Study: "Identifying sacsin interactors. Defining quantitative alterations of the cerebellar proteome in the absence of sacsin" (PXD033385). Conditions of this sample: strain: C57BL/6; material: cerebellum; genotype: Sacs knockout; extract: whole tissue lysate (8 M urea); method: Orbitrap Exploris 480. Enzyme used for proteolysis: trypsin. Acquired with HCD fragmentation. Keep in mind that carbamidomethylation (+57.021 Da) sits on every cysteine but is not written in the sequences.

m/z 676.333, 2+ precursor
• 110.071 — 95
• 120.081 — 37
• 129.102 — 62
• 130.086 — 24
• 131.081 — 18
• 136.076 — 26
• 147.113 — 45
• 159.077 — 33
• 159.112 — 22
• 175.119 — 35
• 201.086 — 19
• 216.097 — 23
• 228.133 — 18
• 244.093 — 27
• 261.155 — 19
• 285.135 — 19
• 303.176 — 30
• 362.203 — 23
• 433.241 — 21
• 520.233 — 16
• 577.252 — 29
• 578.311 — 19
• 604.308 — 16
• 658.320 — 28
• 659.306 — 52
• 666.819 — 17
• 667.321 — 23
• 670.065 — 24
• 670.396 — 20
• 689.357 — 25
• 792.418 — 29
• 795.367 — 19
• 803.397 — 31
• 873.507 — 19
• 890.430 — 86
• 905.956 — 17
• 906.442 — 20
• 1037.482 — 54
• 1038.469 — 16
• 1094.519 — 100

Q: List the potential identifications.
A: SAVGFSNGSLEQR
Probability: 99%

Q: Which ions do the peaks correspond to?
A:
1094.519  y10
890.430  y8
120.081  immonium F
175.119  y1
159.077  b2
803.397  y7
303.176  y2
689.357  y6
667.321  precursor-H2O^2+
228.133  internal AVG
131.081  a2

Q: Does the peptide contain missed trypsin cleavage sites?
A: No missed sites.

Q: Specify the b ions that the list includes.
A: b2.

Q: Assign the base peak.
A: Assignment for m/z 1094.519: y10, i.e. the last 10 residues (GFSNGSLEQR), charge 1+.

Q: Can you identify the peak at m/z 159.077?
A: m/z 159.077 represents b2, namely the first 2 residues (SA), charge 1+.